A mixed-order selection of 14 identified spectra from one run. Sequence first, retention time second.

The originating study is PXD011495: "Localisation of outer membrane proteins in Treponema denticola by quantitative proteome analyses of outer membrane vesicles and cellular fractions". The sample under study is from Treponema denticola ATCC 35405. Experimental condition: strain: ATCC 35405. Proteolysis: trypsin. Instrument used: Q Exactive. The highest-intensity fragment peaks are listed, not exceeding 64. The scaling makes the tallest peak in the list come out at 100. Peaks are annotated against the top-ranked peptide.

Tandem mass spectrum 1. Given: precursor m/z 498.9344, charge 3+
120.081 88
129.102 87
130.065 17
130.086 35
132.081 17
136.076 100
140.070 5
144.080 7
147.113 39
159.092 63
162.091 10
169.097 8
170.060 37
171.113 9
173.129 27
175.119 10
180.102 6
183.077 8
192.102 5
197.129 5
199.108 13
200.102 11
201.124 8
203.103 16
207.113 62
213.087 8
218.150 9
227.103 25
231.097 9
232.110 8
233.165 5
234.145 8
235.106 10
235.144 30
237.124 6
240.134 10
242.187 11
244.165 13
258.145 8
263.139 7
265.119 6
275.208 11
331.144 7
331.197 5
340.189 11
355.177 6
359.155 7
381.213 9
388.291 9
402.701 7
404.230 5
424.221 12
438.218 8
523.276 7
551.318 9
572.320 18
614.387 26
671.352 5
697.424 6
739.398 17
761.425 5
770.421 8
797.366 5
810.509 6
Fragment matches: 147.113 (y(1)), 275.208 (y(2)), 388.291 (y(3)), 614.387 (y(5)), 761.425 (y(6)), 381.213 (y(6)++), 263.139 (b(2)), 129.102 (y(1)-H2O), 130.086 (y(1)-NH3), 697.424 (y(6)-CH4SO), 810.509 (y(7)-CH4SO), 235.144 (a(2)), 340.189 (internal PEL), 359.155 (internal TEQ), 136.076 (Y immonium)
Candidates:
  VYTEQIM(+15.99)PELKK: confident, 99%
Retention time: 52.2 min

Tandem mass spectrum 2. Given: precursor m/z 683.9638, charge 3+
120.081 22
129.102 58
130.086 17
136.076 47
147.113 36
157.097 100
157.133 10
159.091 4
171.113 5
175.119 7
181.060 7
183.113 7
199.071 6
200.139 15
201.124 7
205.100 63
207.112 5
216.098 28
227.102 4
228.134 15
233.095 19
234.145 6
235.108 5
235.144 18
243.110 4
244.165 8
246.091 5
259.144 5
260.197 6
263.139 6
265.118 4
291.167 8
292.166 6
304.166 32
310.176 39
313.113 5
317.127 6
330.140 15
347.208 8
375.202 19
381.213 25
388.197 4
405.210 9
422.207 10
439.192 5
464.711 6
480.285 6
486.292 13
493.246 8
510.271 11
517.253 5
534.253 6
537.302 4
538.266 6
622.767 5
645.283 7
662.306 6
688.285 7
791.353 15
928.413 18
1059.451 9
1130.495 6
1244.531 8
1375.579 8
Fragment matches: 147.113 (y(1)), 234.145 (y(2)), 291.167 (y(3)), 405.210 (y(4)), 534.253 (y(5)), 662.306 (y(6)), 791.353 (y(7)), 928.413 (y(8)), 464.711 (y(8)++), 1059.451 (y(9)), 1130.495 (y(10)), 1244.531 (y(11)), 622.767 (y(11)++), 1375.579 (y(12)), 688.285 (y(12)++), 233.095 (b(2)), 129.102 (y(1)-H2O), 130.086 (y(1)-NH3), 645.283 (y(6)-NH3), 205.100 (a(2)), 317.127 (internal MNA), 330.140 (internal SQN)
Candidates:
  TMSQNLMNAMHEQENGSK: confident, 99%
Retention time: 50.6 min

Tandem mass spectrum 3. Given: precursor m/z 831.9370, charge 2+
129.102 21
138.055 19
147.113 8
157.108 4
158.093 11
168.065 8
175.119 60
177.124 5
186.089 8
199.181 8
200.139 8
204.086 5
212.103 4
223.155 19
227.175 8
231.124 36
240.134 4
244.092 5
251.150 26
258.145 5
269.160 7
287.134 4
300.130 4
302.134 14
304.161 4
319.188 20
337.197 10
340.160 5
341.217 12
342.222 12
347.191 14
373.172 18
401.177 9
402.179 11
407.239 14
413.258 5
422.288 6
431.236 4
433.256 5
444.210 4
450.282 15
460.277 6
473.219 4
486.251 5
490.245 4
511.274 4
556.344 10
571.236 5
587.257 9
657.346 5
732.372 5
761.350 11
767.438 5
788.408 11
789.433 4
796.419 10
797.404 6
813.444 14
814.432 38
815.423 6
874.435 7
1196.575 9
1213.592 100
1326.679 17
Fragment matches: 175.119 (y(1)), 431.236 (y(3)), 761.350 (y(7)), 874.435 (y(8)), 1213.592 (y(11)), 1326.679 (y(12)), 732.372 (y(13)++), 796.419 (y(14)++), 200.139 (b(2)), 337.197 (b(3)), 450.282 (b(4)), 789.433 (b(7)), 157.108 (y(1)-H2O), 158.093 (y(1)-NH3), 1196.575 (y(11)-NH3), 319.188 (b(3)-H2O), 433.256 (b(4)-NH3), 422.288 (a(4)), 240.134 (internal LSG-H2O), 244.092 (internal GGE), 258.145 (internal LSG), 340.160 (internal PNQ)
Candidates:
  AKHLPNQLSGGEQQR: confident, 99%
Retention time: 25.7 min

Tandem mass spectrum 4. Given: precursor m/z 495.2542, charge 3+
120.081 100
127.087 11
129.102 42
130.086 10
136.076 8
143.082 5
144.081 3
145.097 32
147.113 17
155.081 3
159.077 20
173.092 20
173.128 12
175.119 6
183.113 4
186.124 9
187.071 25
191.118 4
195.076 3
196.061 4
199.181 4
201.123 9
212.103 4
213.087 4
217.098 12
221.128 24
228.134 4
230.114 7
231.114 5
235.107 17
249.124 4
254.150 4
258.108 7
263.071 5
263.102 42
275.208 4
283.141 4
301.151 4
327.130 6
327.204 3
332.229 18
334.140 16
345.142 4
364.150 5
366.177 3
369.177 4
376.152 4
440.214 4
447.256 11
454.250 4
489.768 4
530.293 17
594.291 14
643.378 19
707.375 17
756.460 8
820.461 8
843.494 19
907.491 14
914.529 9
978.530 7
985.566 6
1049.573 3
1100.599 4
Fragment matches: 147.113 (y(1)), 275.208 (y(2)), 332.229 (y(3)), 447.256 (y(4)), 594.291 (y(5)), 707.375 (y(6)), 820.461 (y(7)), 907.491 (y(8)), 454.250 (y(8)++), 978.530 (y(9)), 489.768 (y(9)++), 1049.573 (y(10)), 173.092 (b(2)), 129.102 (y(1)-H2O), 130.086 (y(1)-NH3), 530.293 (y(5)-CH4SO), 643.378 (y(6)-CH4SO), 756.460 (y(7)-CH4SO), 843.494 (y(8)-CH4SO), 914.529 (y(9)-CH4SO), 985.566 (y(10)-CH4SO), 1100.599 (y(11)-CH4SO), 155.081 (b(2)-H2O), 145.097 (a(2)), 212.103 (internal AAS-H2O), 230.114 (internal AAS), 258.108 (internal DAA), 301.151 (internal DGK), 334.140 (internal FDA), 345.142 (internal DAAS), 364.150 (internal TFD), 376.152 (internal LM(+15.99)D), 120.081 (F immonium)
Candidates:
  ATFDAASLLM(+15.99)DGKK: confident, 99%
Retention time: 59.4 min

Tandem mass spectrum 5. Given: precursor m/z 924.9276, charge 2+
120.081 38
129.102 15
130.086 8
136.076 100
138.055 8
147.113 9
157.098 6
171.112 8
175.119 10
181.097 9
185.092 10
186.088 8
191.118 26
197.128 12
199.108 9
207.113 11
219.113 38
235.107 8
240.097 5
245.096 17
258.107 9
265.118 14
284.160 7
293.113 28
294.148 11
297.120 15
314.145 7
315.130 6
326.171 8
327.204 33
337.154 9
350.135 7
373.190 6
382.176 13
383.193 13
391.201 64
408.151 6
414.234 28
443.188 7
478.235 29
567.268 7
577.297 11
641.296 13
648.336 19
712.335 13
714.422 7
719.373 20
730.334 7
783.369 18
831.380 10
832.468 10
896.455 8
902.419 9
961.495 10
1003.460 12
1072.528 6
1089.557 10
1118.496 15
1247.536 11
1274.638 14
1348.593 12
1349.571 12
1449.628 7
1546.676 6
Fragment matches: 147.113 (y(1)), 294.148 (y(2)), 391.201 (y(3)), 478.235 (y(4)), 641.296 (y(5)), 712.335 (y(6)), 783.369 (y(7)), 896.455 (y(8)), 219.113 (b(2)), 382.176 (b(3)), 129.102 (y(1)-H2O), 130.086 (y(1)-NH3), 327.204 (y(3)-CH4SO), 373.190 (y(3)-H2O), 414.234 (y(4)-CH4SO), 577.297 (y(5)-CH4SO), 648.336 (y(6)-CH4SO), 719.373 (y(7)-CH4SO), 961.495 (y(9)-CH4SO), 1089.557 (y(10)-CH4SO), 1274.638 (y(12)-CH4SO), 191.118 (a(2)), 157.098 (internal SP-CO), 185.092 (internal SP), 186.088 (internal GQ), 207.113 (internal AY-CO), 235.107 (internal AY), 240.097 (internal QE-H2O), 245.096 (internal PM(+15.99)), 258.107 (internal QE), 265.118 (internal YE-CO), 293.113 (internal YE), 297.120 (internal EGQ-H2O), 314.145 (internal GQQ), 315.130 (internal EGQ), 350.135 (internal YEG), 443.188 (internal EGQQ), 120.081 (F immonium), 136.076 (Y immonium)
Candidates:
  FAYEGQQEIAAYSPM(+15.99)K: confident, 99%
Retention time: 57.2 min

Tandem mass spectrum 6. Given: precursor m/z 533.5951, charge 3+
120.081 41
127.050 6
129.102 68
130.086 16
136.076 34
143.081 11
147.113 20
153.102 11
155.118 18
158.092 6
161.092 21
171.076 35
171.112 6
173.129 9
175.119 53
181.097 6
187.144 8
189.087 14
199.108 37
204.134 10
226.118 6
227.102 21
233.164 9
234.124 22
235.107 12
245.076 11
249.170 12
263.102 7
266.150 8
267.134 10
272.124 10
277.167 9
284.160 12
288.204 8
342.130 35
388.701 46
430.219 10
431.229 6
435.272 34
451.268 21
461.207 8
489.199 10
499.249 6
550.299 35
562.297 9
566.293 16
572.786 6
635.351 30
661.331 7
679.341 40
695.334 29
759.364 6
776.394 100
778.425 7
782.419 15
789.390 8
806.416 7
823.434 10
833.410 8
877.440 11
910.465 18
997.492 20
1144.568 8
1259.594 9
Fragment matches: 175.119 (y(1)), 288.204 (y(2)), 451.268 (y(3)), 566.293 (y(4)), 695.334 (y(5)), 823.434 (y(6)), 910.465 (y(7)), 997.492 (y(8)), 499.249 (y(8)++), 1144.568 (y(9)), 572.786 (y(9)++), 1259.594 (y(10)), 158.092 (y(1)-NH3), 806.416 (y(6)-NH3), 342.130 (internal PED), 489.199 (internal PEDF), 120.081 (F immonium), 136.076 (Y immonium)
Candidates:
  IPEDFSSKEDYIR: confident, 99%
Retention time: 49.5 min

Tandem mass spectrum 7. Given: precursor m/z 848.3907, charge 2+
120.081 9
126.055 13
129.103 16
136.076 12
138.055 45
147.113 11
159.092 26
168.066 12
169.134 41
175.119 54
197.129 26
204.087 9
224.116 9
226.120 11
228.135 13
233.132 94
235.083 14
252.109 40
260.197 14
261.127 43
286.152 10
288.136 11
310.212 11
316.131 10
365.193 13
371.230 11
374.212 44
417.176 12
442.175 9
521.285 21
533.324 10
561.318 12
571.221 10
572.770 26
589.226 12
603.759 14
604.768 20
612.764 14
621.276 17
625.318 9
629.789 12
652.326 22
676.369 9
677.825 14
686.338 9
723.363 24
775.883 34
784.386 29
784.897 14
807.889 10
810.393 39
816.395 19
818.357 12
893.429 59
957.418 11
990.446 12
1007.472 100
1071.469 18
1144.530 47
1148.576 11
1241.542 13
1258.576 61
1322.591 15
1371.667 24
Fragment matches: 175.119 (y(1)), 521.285 (y(4)), 652.326 (y(5)), 723.363 (y(6)), 810.393 (y(7)), 957.418 (y(8)), 1071.469 (y(9)), 604.768 (y(10)++), 261.127 (b(2)), 374.212 (b(3)), 625.318 (b(5)), 286.152 (y(2)-NH3), 893.429 (y(8)-CH4SO), 1007.472 (y(9)-CH4SO), 1144.530 (y(10)-CH4SO), 572.770 (y(10)-CH4SO++), 1258.576 (y(11)-CH4SO), 1371.667 (y(12)-CH4SO), 197.129 (b(2)-CH4SO), 310.212 (b(3)-CH4SO), 561.318 (b(5)-CH4SO), 233.132 (a(2)), 816.395 (prec-CH4SO++), 365.193 (internal INH), 120.081 (F immonium)
Candidates:
  M(+15.99)IINHNM(+15.99)SAMFAQR: confident, 99%
Retention time: 41.7 min

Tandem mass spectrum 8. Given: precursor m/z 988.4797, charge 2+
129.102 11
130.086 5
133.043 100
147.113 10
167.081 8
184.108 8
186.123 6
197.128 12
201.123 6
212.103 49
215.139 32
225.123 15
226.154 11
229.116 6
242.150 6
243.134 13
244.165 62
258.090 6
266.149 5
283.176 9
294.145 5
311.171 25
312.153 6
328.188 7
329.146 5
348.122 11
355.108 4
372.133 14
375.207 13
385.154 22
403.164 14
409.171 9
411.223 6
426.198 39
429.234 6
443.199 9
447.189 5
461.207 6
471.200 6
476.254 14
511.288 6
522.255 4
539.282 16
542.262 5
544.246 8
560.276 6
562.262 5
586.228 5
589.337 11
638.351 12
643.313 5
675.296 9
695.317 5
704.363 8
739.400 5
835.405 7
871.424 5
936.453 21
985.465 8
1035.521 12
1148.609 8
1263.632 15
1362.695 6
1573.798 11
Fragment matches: 147.113 (y(1)), 244.165 (y(2)), 375.207 (y(3)), 476.254 (y(4)), 589.337 (y(5)), 704.363 (y(6)), 835.405 (y(7)), 936.453 (y(8)), 1035.521 (y(9)), 1148.609 (y(10)), 1263.632 (y(11)), 1362.695 (y(12)), 1573.798 (y(14)), 243.134 (b(2)), 403.164 (b(3)), 129.102 (y(1)-H2O), 130.086 (y(1)-NH3), 226.154 (y(2)-H2O), 225.123 (b(2)-H2O), 385.154 (b(3)-H2O), 695.317 (b(6)-H2O), 215.139 (a(2)), 311.171 (internal PNV), 328.188 (internal VDL), 329.146 (internal NVD), 348.122 (internal TMD), 372.133 (internal C(+57.02)PN), 426.198 (internal PNVD), 429.234 (internal DLVT), 447.189 (internal VTMD), 461.207 (internal TMDI), 471.200 (internal C(+57.02)PNV), 539.282 (internal PNVDL), 638.351 (internal PNVDLV), 133.043 (C(cam) immonium)
Candidates:
  ELC(+57.02)PNVDLVTMDITMPK: confident, 99%
Retention time: 78.0 min

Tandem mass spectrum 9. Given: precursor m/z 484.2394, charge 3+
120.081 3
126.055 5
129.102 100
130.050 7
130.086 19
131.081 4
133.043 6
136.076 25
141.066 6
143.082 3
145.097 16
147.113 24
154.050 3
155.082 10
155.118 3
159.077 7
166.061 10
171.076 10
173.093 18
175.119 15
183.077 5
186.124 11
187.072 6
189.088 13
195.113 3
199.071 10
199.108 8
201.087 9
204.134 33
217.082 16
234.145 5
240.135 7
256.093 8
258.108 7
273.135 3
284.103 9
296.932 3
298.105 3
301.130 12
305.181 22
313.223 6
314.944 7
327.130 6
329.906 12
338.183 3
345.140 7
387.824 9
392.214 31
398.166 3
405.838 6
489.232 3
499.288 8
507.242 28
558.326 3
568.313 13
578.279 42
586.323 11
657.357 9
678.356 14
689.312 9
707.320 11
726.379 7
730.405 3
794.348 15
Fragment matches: 147.113 (y(1)), 204.134 (y(2)), 305.181 (y(3)), 392.214 (y(4)), 507.242 (y(5)), 578.279 (y(6)), 707.320 (y(7)), 794.348 (y(8)), 313.223 (b(3)), 499.288 (b(5)), 586.323 (b(6)), 657.357 (b(7)), 129.102 (y(1)-H2O), 130.086 (y(1)-NH3), 186.124 (y(2)-H2O), 489.232 (y(5)-H2O), 689.312 (y(7)-H2O), 568.313 (b(6)-H2O), 726.379 (b(8)-H2O), 558.326 (a(6)), 258.108 (internal AEG), 345.140 (internal AEGS)
Candidates:
  KLAEGSASEADSTGK: confident, 99%
Retention time: 21.2 min

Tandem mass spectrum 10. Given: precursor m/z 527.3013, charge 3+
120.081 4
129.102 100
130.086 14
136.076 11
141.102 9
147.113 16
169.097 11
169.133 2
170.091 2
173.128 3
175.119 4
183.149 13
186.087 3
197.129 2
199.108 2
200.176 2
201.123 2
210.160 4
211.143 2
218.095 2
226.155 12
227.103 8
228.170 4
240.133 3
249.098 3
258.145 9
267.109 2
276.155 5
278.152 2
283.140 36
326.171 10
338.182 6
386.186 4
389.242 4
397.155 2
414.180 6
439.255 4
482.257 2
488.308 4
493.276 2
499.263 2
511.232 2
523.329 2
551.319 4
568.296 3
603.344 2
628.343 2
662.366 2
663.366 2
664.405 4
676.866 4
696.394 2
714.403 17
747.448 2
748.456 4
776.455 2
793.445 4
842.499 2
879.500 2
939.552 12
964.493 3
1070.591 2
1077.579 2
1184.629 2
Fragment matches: 147.113 (y(1)), 276.155 (y(2)), 389.242 (y(3)), 488.308 (y(4)), 714.403 (y(6)), 842.499 (y(7)), 939.552 (y(8)), 1070.591 (y(9)), 1184.629 (y(10)), 628.343 (y(11)++), 676.866 (y(12)++), 228.170 (b(2)), 129.102 (y(1)-H2O), 130.086 (y(1)-NH3), 258.145 (y(2)-H2O), 696.394 (y(6)-H2O), 210.160 (b(2)-H2O), 211.143 (b(2)-NH3), 493.276 (b(5)-NH3), 200.176 (a(2)), 283.140 (internal PAN), 326.171 (internal PEV), 414.180 (internal PANM), 439.255 (internal PEVL), 511.232 (internal PANMP), 551.319 (internal PKPEV), 568.296 (internal PEVLE), 664.405 (internal PKPEVL)
Candidates:
  KVPANMPKPEVLEK: confident, 99%
Retention time: 41.9 min

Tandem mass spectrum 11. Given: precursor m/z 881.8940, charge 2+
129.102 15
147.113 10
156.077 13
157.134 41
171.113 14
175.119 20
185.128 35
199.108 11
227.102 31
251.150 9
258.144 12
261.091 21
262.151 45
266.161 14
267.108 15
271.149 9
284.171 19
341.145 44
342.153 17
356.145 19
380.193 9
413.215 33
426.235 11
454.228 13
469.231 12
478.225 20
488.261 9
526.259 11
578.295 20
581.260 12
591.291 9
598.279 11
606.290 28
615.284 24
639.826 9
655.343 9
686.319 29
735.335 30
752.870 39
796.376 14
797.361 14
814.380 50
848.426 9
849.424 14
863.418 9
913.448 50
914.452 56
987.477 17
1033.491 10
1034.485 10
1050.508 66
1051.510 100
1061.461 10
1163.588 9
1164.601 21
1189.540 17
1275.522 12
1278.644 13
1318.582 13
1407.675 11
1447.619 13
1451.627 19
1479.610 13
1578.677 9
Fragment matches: 147.113 (y(1)), 284.171 (y(2)), 488.261 (y(4)), 987.477 (y(8)), 1189.540 (y(10)), 1318.582 (y(11)), 1447.619 (y(12)), 1578.677 (y(13)), 185.128 (b(2)), 1275.522 (b(11)), 1479.610 (b(13)), 129.102 (y(1)-H2O), 266.161 (y(2)-H2O), 157.134 (a(2)), 1451.627 (a(13))
Candidates:
  ALMEESDNNRDGFHK: confident, 99%
Further peaks fit a co-eluting peptide: LGSPENIHVQAHSESR, 2+, precursor 880.94. Ions: 171.113 (b(2)), 175.119 (y(1)), 258.144 (b(3)), 262.151 (y(2)), 478.225 (y(4)), 598.279 (b(6)), 615.284 (y(5)), 686.319 (y(6)), 814.380 (y(7)), 848.426 (b(8)), 913.448 (y(8)), 1050.508 (y(9)), 1163.588 (y(10))
Retention time: 29.8 min

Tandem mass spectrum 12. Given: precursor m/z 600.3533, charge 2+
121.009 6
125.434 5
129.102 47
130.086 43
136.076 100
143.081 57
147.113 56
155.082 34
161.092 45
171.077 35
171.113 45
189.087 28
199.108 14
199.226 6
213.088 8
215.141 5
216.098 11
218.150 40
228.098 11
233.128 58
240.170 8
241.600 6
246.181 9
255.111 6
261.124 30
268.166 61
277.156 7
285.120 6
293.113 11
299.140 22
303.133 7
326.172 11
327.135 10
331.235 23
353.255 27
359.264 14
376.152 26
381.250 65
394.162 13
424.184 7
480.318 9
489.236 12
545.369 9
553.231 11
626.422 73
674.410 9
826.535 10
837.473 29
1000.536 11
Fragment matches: 147.113 (y(1)), 246.181 (y(2)), 359.264 (y(3)), 626.422 (y(6)), 826.535 (y(8)), 189.087 (b(2)), 303.133 (b(4)), 129.102 (y(1)-H2O), 130.086 (y(1)-NH3), 171.077 (b(2)-H2O), 228.098 (b(3)-H2O), 285.120 (b(4)-H2O), 161.092 (a(2)), 216.098 (internal TGG), 268.166 (internal LPG), 381.250 (internal LPGI), 480.318 (internal PGILV)
Candidates:
  STGGASLPGILVK: confident, 99%
Further peaks fit a co-eluting peptide: TPYYETLLAK, 2+, precursor 599.82. Ions: 199.108 (b(2)), 218.150 (y(2)), 331.235 (y(3)), 545.369 (y(5)), 674.410 (y(6)), 837.473 (y(7)), 1000.536 (y(8))
Retention time: 63.4 min

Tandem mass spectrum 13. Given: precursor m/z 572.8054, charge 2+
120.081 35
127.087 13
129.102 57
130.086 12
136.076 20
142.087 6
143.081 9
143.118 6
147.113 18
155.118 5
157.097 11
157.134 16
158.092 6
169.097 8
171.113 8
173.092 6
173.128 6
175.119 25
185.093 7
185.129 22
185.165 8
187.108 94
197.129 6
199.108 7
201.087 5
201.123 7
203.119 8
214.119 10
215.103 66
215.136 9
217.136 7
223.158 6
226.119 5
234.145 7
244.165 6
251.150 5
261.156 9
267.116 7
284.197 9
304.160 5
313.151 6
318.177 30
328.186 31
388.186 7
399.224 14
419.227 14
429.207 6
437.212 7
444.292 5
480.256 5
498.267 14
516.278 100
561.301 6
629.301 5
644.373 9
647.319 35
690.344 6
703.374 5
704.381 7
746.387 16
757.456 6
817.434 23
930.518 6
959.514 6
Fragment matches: 147.113 (y(1)), 261.156 (y(3)), 318.177 (y(4)), 419.227 (y(5)), 516.278 (y(6)), 647.319 (y(7)), 746.387 (y(8)), 215.103 (b(2)), 328.186 (b(3)), 399.224 (b(4)), 129.102 (y(1)-H2O), 130.086 (y(1)-NH3), 498.267 (y(6)-H2O), 187.108 (a(2)), 143.118 (internal AV-CO), 157.134 (internal LA-CO), 171.113 (internal AV), 185.129 (internal LA), 199.108 (internal PT), 284.197 (internal VLA), 313.151 (internal PTGG)
Candidates:
  DVLAVMPTGGGK: confident, 99%
Retention time: 59.2 min

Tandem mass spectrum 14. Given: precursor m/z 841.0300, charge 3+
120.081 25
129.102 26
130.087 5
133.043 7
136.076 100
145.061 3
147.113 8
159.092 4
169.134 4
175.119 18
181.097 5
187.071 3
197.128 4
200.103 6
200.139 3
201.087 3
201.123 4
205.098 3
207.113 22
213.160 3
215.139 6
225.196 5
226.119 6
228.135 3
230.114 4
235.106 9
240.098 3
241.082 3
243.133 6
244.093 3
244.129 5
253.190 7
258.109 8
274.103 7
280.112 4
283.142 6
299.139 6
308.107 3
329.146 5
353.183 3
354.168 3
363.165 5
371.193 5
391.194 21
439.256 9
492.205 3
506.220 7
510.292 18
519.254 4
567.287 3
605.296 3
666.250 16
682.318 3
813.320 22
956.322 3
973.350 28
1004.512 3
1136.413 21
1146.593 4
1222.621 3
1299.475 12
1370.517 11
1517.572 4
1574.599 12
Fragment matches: 175.119 (y(1)), 391.194 (y(3)), 506.220 (y(4)), 666.250 (y(5)), 813.320 (y(6)), 973.350 (y(7)), 1136.413 (y(8)), 1299.475 (y(9)), 1370.517 (y(10)), 1517.572 (y(11)), 1574.599 (y(12)), 235.106 (b(2)), 363.165 (b(3)), 492.205 (b(4)), 605.296 (b(5)), 1004.512 (b(9)), 1222.621 (b(11)), 956.322 (y(7)-NH3), 567.287 (b(10)-H2O++), 207.113 (a(2)), 200.103 (internal AQ), 205.098 (internal GF), 213.160 (internal LV), 215.139 (internal EL-CO), 230.114 (internal QE-CO), 240.098 (internal QE-H2O), 243.133 (internal EL), 244.129 (internal DK), 258.109 (internal QE), 280.112 (internal C(+57.02)F-CO), 308.107 (internal C(+57.02)F), 329.146 (internal AQE), 353.183 (internal QEL-H2O), 371.193 (internal QEL), 120.081 (F immonium), 133.043 (C(cam) immonium), 136.076 (Y immonium)
Candidates:
  YAQELVDKGFAYYC(+57.02)FC(+57.02)DSER: confident, 99%
Retention time: 70.4 min